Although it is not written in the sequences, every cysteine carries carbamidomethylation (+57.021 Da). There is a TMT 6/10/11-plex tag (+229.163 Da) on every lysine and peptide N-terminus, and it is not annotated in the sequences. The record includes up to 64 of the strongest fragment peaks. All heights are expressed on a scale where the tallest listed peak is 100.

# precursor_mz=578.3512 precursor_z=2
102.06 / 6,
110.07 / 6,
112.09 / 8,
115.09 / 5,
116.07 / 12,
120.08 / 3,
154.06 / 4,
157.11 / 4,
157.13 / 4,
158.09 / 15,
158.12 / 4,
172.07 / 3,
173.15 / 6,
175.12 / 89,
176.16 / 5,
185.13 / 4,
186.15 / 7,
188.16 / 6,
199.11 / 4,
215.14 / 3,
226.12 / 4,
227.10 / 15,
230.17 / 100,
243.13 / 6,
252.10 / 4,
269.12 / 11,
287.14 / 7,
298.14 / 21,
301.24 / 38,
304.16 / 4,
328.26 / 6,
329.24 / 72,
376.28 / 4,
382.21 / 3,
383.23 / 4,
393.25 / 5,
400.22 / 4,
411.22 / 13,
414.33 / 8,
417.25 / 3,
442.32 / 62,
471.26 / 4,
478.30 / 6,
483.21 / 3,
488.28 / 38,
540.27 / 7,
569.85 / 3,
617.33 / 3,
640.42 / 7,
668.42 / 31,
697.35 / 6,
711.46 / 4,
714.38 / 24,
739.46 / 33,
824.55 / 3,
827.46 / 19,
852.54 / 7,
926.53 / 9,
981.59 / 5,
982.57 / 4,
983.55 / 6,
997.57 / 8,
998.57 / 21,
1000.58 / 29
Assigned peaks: 102.06 is immonium E, 112.09 is immonium R-NH3, 157.11 is y1-H2O, 157.13 is internal AL-CO, 158.09 is y1-NH3, 175.12 is y1, 185.13 is internal AL, 199.11 is internal PE-CO, 215.14 is internal LE-CO, 227.10 is internal PE, 230.17 is tag ion, 243.13 is internal LE, 287.14 is y2-NH3, 298.14 is internal PEA, 301.24 is a1, 304.16 is y2, 329.24 is b1, 400.22 is y3-NH3, 411.22 is internal LPEA, 414.33 is a2, 417.25 is y3, 442.32 is b2, 471.26 is y4-NH3, 488.28 is y4, 540.27 is internal PEALE, 617.33 is y5, 640.42 is a4, 668.42 is b4, 697.35 is y6-NH3, 711.46 is a5, 714.38 is y6, 739.46 is b5, 824.55 is a6, 827.46 is y7, 852.54 is b6, 981.59 is b7
Putative peptide: VLPEALER
Assignment confidence: 0.99
Matched intensity: 78%
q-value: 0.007

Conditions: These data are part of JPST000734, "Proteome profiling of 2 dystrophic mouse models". This one is from Mus musculus. Experimental condition: strain: C57BL/6 background; material: tibialis anterior muscle; health: mixed: healthy and Duchenne muscular dystrophy models; time: 16 weeks of age; multiplexed genotypes: wild type, mdx, mdx52 (3 mice each); fraction: IEF fraction 54. The proteins had been digested by trypsin. Spectra were recorded on Q Exactive using HCD fragmentation.